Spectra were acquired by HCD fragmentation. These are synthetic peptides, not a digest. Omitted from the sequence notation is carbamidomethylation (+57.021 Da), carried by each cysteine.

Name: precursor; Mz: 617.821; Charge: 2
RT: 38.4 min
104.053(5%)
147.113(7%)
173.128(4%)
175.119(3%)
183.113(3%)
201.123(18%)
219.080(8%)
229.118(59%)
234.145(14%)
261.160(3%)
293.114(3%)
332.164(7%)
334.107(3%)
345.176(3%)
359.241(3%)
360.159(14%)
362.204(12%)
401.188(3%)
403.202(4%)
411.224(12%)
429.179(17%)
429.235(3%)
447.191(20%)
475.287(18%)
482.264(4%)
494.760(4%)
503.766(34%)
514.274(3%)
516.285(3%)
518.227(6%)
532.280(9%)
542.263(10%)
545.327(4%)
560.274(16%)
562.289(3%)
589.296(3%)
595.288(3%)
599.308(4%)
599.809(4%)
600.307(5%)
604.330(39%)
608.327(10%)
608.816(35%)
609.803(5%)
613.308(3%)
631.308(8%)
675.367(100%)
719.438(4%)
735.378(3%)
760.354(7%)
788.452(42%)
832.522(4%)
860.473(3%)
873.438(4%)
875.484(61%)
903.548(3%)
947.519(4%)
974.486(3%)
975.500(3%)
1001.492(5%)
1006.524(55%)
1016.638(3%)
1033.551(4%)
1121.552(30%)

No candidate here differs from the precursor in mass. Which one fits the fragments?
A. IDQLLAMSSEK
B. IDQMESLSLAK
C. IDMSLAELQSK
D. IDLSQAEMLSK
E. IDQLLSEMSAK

Chosen: C (IDMSLAELQSK).

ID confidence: 0.99
Explained peaks:
104.053,Imm-M
147.113,y(1)+
201.123,a(2)+
219.080,MS internal
229.118,b(2)+
234.145,y(2)+
332.164,a(3)+
334.107,DMS internal
345.176,y(3)-NH3+
360.159,b(3)+
362.204,y(3)+
403.202,MSLA internal
429.179,b(4)-H2O+
447.191,b(4)+
475.287,y(4)+
494.760,y(9)-H2O++
503.766,y(9)++
532.280,a(5)+
542.263,b(5)-H2O+
560.274,b(5)+
604.330,y(5)+
608.816,prec-H2O++
613.308,b(6)-H2O+
631.308,b(6)+
675.367,y(6)+
760.354,b(7)+
788.452,y(7)+
873.438,b(8)+
875.484,y(8)+
1001.492,b(9)+
1006.524,y(9)+
1121.552,y(10)+